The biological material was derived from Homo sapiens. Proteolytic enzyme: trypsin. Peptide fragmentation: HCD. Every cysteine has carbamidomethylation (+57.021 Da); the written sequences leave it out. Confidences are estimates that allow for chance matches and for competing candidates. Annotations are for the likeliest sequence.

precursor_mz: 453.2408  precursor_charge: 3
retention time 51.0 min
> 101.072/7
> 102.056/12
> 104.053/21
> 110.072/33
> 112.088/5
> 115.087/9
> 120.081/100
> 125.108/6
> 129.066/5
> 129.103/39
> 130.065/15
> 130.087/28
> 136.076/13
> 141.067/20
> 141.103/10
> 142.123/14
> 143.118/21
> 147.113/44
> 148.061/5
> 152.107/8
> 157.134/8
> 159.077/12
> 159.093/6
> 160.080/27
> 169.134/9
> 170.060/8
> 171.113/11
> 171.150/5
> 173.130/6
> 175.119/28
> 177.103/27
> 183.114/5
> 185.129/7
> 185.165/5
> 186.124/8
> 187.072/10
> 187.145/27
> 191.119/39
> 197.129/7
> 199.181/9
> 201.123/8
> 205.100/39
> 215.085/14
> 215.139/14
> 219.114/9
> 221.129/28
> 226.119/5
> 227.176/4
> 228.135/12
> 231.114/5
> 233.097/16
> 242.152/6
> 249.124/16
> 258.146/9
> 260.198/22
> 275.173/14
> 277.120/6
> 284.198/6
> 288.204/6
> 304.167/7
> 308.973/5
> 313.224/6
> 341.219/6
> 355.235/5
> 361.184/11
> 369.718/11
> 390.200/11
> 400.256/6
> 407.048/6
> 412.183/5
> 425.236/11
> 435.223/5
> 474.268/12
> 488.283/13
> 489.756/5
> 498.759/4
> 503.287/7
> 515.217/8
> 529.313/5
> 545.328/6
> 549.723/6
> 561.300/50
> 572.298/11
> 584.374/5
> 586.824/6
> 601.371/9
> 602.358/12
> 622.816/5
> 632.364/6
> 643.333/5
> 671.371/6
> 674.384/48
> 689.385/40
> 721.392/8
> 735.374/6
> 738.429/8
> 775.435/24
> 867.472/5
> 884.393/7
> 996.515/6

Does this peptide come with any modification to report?
No.

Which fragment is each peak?
147.113 = y1, 260.198 = y2, 488.283 = y4, 601.371 = y5, 738.429 = y6, 369.718 = y6²⁺, 867.472 = y7, 996.515 = y8, 498.759 = y8²⁺, 572.298 = y9²⁺, 622.816 = y10²⁺, 215.139 = b2, 129.103 = y1-H2O, 130.087 = y1-NH3, 721.392 = y6-NH3, 425.236 = y7-H2O²⁺, 489.756 = y8-H2O²⁺, 197.129 = b2-H2O, 187.145 = a2, 102.056 = Imm-E, 110.072 = Imm-H, 120.081 = Imm-F

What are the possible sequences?
LTFEEHINNIK
Confidence in the match: 99%
Alternatives: none

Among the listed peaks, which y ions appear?
y1, y2, y4, y5, y6, y7, y8, y9 and y10.